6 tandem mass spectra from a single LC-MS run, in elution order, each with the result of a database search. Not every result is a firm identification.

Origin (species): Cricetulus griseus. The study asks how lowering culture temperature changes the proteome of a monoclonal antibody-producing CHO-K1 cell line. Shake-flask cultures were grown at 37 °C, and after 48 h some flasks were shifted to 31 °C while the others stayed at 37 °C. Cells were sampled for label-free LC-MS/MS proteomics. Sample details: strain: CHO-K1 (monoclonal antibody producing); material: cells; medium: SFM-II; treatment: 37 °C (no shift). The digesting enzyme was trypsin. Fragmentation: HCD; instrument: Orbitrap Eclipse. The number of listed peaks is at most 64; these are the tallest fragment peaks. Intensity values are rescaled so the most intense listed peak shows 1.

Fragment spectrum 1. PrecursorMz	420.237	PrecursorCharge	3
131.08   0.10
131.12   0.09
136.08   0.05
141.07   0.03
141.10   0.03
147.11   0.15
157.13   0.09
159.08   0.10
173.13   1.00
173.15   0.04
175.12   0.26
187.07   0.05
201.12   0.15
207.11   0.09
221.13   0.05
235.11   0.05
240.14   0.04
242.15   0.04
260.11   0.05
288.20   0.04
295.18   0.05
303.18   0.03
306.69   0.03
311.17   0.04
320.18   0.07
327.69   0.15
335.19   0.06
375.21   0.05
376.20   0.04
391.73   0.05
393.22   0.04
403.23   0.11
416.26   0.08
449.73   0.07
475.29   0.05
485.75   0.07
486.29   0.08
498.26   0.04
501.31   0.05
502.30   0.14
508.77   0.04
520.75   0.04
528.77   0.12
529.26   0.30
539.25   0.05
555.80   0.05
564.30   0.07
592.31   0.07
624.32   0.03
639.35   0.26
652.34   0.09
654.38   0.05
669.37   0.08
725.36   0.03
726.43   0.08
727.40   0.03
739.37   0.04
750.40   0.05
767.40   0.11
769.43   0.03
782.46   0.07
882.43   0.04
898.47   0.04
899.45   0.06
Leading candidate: LQSFLGHTGAVK via the M+1 peak
ID confidence: 70%
Not ruled out: something unlisted (prob. 30%)
Labelled peaks:
147.11 y1
475.29 y5
669.37 y7
335.19 y7++
782.46 y8
391.73 y8++
508.77 y10++
242.15 b2
652.34 y7-NH3
564.30 y11-NH3++
311.17 b3-H2O

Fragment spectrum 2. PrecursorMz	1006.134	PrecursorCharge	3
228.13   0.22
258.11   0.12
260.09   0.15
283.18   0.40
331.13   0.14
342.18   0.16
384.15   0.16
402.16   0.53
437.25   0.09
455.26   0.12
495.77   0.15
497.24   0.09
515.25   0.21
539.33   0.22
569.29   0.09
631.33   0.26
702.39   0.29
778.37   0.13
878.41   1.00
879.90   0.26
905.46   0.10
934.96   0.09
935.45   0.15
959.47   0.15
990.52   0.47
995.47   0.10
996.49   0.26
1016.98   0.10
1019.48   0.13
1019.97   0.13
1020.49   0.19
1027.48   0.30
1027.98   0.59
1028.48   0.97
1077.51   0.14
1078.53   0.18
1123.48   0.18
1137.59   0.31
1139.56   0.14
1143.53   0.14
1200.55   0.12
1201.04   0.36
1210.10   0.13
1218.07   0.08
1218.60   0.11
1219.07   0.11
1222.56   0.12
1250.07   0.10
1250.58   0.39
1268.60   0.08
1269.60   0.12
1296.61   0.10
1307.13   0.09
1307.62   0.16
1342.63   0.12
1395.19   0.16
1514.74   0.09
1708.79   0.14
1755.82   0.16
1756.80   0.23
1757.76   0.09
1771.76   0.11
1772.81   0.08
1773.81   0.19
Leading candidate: SGDAAIVDMLSGKPM[Oxidation]C[Carbamidomethyl]VESFSDYPPLGR via the M+1 peak
ID confidence: 70%
Not ruled out: SGDAAIVDM[Oxidation]LSGKPMC[Carbamidomethyl]VESFSDYPPLGR via the M+1 peak (prob. 20%)
Positional isomers that this scan does not fully resolve.
Labelled peaks, assuming the first:
539.33 y5
702.39 y6
1078.53 y19++
1307.62 y23++
260.09 b3
331.13 b4
402.16 b5
515.25 b6
1250.58 y11-NH3
384.15 b5-H2O
497.24 b6-H2O

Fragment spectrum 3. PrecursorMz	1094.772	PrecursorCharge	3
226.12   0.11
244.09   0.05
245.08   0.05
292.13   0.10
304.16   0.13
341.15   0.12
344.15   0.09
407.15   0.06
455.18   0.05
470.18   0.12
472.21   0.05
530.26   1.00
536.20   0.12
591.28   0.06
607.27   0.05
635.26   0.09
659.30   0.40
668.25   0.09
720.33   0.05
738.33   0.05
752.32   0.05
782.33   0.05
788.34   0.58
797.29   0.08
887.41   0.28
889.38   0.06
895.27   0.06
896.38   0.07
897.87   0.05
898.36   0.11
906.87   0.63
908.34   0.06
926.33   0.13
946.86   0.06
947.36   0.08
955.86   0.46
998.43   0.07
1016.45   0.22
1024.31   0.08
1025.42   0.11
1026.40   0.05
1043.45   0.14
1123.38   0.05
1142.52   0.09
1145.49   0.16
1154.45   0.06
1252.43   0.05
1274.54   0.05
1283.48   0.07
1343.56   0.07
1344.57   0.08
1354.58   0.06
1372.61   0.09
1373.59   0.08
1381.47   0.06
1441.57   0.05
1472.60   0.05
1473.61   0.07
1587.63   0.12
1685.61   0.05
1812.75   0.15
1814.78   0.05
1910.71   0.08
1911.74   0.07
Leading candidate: YQDEVFGGFVTEPQDES[Phospho]EEEVEEPEER
ID confidence: 99%
Labelled peaks:
304.16 y2
530.26 y4
659.30 y5
788.34 y6
887.41 y7
1016.45 y8
1145.49 y9
1274.54 y10
1685.61 y13
1910.71 y15
955.86 y15++
292.13 b2
407.15 b3
536.20 b4
635.26 b5
782.33 b6
896.38 b8
1043.45 b9
1142.52 b10
1372.61 b12
1343.56 y11-H3PO4
1472.60 y12-H3PO4
1587.63 y13-H3PO4
1812.75 y15-H3PO4
906.87 y15-H3PO4++
946.86 y15-H2O++
947.36 y15-NH3++
1354.58 b12-H2O
607.27 a5
226.12 int. PQ
244.09 int. QD
245.08 int. DE
341.15 int. PQD
344.15 int. DEV
470.18 int. EPQD
1344.57 y11-H3PO4 isotope
1473.61 y12-H3PO4 isotope

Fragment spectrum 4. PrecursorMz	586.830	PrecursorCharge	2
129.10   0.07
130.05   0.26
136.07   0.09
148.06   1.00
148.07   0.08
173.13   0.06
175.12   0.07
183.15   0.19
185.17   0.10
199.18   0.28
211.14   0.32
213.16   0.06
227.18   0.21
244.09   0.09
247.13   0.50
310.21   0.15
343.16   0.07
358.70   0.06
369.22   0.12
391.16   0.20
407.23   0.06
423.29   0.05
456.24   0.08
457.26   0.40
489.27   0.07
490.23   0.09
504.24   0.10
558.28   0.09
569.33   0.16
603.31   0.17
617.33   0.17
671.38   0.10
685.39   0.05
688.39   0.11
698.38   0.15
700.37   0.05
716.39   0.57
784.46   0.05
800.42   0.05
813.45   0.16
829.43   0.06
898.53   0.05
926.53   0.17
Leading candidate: LLFDQVPLVE
ID confidence: 99%
Labelled peaks:
148.06 y1
247.13 y2
457.26 y4
227.18 b2
489.27 b4
617.33 b5
716.39 b6
813.45 b7
926.53 b8
130.05 y1-H2O
698.38 b6-H2O
199.18 a2
898.53 a8
183.15 int. PL-CO
185.17 int. LV-CO
211.14 int. PL
213.16 int. LV
244.09 int. DQ
310.21 int. VPL
343.16 int. DQV
391.16 int. FDQ
490.23 int. FDQV
504.24 int. LFDQ

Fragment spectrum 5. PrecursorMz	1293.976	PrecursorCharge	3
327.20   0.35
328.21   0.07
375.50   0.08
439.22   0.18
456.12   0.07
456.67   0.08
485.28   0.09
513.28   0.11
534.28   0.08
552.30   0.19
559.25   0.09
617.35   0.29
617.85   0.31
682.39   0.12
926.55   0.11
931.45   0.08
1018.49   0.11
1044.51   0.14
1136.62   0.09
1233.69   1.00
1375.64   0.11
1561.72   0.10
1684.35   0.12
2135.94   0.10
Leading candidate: VQVWPGPSGYSSLTALENSTEGEQQPPQLFVLYEK via the M+1 peak
ID confidence: 55%
Not ruled out: something unlisted (prob. 45%)
Labelled peaks:
439.22 y3
552.30 y4
1136.62 y9
1233.69 y10
617.35 y10++
327.20 b3
513.28 b4
534.28 y4-H2O
485.28 a4
559.25 int. PGPSGY
682.39 int. PPQLFV
617.85 y10++ isotope

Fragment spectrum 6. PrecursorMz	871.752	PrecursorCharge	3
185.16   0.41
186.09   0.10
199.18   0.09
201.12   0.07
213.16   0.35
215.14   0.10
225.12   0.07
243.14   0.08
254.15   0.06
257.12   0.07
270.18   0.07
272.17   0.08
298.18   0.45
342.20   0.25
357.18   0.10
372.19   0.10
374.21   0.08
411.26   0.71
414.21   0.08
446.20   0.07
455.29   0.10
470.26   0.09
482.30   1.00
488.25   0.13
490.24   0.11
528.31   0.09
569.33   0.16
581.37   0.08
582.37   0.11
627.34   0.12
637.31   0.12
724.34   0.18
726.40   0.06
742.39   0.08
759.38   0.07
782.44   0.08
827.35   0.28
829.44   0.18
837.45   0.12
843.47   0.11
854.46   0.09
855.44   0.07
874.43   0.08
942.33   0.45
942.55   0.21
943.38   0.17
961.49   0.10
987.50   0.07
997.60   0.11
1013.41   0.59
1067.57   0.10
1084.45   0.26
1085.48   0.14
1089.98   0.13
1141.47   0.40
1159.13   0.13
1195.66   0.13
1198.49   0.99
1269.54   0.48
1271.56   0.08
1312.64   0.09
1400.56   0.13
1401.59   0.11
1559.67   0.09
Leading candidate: VIEINPYLLGTMAGGAADCSFWER
ID confidence: 99%
Labelled peaks:
490.24 y3
637.31 y4
724.34 y5
827.35 y6
1013.41 y8
1084.45 y9
1141.47 y10
1198.49 y11
1269.54 y12
1400.56 y13
213.16 b2
342.20 b3
455.29 b4
569.33 b5
829.44 b7
1195.66 b11-H2O
185.16 a2
186.09 int. AGG
257.12 int. AGGA
357.18 int. EIN
374.21 int. PYL
470.26 int. IEIN
488.25 int. INPY